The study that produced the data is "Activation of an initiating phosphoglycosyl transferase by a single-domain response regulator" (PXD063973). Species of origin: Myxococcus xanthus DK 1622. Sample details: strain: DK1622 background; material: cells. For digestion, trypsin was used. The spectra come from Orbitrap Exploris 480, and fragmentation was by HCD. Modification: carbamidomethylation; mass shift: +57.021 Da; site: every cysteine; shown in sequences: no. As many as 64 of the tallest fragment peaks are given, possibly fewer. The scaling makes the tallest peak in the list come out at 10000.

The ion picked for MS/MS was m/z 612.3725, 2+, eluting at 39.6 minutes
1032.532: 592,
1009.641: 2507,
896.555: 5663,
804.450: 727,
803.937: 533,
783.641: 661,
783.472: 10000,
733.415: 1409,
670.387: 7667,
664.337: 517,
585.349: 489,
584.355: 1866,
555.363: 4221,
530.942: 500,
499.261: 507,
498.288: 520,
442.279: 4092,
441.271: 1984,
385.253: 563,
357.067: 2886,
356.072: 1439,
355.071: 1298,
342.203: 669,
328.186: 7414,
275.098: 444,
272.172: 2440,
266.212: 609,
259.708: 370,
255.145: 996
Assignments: 255.145 y2-NH3 | 272.172 y2 | 328.186 b3 | 342.203 int(LLD) | 385.253 y3 | 441.271 b4 | 442.279 y4 | 555.363 y5 | 670.387 y6 | 783.472 y7 | 896.555 y8 | 1009.641 y9
Proposed sequence: DVLLLDLGLPR 99%
Modified residues: none
Chemical formula: C56H98N14O16
Mass error: +1.6 ppm
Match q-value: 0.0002
From protein: DNA-binding response regulator, LuxR family (MXAN_4072, Q1D523)
Residues: 64-74
Measured neutral mass: 1222.730 Da
Specificity: one end was not made by the enzyme
Order taken from the database: D1-V2, P10-R11